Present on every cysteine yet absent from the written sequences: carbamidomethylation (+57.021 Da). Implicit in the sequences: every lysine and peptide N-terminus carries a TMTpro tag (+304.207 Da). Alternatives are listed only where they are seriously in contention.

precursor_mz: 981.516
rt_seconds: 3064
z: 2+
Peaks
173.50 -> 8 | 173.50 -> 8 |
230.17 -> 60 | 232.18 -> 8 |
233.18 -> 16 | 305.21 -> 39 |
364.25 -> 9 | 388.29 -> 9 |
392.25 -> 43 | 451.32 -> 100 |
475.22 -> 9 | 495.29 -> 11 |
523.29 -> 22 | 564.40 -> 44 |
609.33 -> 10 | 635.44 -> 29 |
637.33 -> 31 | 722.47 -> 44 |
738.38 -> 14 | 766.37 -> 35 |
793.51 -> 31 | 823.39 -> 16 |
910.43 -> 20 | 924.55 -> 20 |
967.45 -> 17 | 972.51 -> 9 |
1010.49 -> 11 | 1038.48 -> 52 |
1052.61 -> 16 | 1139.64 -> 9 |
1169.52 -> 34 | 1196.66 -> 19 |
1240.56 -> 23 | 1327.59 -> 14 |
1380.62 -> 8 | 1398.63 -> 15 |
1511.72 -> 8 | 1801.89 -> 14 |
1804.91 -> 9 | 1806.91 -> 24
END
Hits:
#1 SMNEGSGAMASALK, probability 99%
Modified residues: only the fixed ones
Chemical formula: C69[13C]14H142N18[15N]4O27S2
Monoisotopic mass: 1961.0207 Da
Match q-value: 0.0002
Protein: Mannose-6-phosphate isomerase (Mpi, Q68FX1)
Location: 182-195
Protein's organism: Rattus norvegicus
Assigned peaks:
whole tag	305.21
a1	364.25
b1	392.25
y1	451.32
a2	495.29
b2	523.29
y2	564.40
a3	609.33
y3	635.44
b3	637.33
y4	722.47
a4	738.38
b4	766.37
y5	793.51
b5	823.39
b6	910.43
y6	924.55
b7	967.45
precursor-H2O^2+	972.51
a8	1010.49
b8	1038.48
y8	1052.61
y9	1139.64
b9	1169.52
y10	1196.66
b10	1240.56
b11	1327.59
b12-H2O	1380.62
b12	1398.63
b13	1511.72

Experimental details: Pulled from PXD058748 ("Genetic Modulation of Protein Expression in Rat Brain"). The specimen is from Rattus norvegicus. The sample: material: whole brain. The protease here was trypsin. The instrument in this experiment was Orbitrap Fusion; ions were fragmented by HCD.